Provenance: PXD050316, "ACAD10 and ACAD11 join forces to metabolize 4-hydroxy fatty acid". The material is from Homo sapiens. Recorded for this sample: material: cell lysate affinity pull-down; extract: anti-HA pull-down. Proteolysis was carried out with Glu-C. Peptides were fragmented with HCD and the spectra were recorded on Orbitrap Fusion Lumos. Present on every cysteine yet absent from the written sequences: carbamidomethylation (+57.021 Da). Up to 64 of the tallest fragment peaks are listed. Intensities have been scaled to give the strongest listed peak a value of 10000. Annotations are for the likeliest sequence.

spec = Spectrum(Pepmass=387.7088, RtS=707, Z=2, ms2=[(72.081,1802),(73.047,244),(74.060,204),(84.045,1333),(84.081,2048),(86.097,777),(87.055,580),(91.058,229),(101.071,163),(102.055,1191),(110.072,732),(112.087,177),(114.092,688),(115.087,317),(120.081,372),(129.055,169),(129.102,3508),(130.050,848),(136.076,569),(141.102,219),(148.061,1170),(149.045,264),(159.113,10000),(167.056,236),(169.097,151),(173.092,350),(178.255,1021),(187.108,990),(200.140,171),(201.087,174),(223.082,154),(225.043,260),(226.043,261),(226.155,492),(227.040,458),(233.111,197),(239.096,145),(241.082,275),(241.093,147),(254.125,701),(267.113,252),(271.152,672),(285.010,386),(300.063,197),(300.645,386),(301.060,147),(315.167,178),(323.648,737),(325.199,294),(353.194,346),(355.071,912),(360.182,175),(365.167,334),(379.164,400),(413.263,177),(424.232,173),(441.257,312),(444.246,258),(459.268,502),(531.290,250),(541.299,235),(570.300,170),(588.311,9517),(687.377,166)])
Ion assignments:
- y1, 148.06
- y5, 531.29
- y6, 588.31
- y7, 687.38
- b2, 187.11
- y1-18, 130.05
- y2-18, 201.09
- y6-18, 570.30
- b2-18, 169.10
- a2, 159.11
- int(GGR), 271.15
- immonium V, 72.08
- immonium E-18, 84.05
- immonium E, 102.06
- immonium R-17, 112.09
Peptide call: SVGGRVAE
P(correct): 99%
PTMs: none; Elemental formula: C31H55N11O12; Calculated monoisotopic mass: 773.4032 Da; Mass error: -0.2 ppm; Share of listed intensity explained: 56%; Cleavages seen: 4 of 7; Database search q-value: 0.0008; Protein's organism: Homo sapiens; Measured neutral mass: 773.403 Da; Order taken from the database: G4-A7